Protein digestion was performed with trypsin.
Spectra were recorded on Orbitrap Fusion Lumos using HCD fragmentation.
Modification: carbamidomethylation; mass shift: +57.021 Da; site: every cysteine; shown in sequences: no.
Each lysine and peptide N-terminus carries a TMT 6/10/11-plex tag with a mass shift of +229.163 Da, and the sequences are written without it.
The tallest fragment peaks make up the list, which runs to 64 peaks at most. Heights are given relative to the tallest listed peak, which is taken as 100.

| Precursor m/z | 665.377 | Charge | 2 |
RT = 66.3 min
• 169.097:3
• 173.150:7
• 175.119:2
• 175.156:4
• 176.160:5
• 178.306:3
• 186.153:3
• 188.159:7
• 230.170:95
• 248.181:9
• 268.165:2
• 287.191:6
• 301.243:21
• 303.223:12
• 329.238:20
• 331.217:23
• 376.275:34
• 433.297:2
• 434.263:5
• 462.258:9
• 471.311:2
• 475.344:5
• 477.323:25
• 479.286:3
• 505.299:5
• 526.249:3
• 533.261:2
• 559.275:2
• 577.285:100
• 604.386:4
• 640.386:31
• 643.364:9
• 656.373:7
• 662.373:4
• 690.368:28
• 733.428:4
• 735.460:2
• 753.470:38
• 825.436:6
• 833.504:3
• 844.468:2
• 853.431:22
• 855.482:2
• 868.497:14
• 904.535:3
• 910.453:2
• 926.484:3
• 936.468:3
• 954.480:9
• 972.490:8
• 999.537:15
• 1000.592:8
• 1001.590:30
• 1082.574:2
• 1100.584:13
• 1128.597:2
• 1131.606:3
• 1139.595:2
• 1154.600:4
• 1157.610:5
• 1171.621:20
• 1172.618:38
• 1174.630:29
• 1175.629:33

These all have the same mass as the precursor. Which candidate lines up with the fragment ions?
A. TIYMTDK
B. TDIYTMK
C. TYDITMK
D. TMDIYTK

TMDIYTK (D). Matches among the b and y ions: 4 for A, 4 for B, 4 for C and 12 for D.

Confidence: 99%
Peak assignments: 376.275 = y1, 477.323 = y2, 640.386 = y3, 753.470 = y4, 868.497 = y5, 999.537 = y6, 331.217 = b1, 462.258 = b2, 577.285 = b3, 690.368 = b4, 853.431 = b5, 954.480 = b6, 735.460 = y4-H2O, 559.275 = b3-H2O, 936.468 = b6-H2O, 303.223 = a1, 434.263 = a2, 662.373 = a4, 825.436 = a5, 926.484 = a6, 656.373 = parent-H2O++, 230.170 = whole tag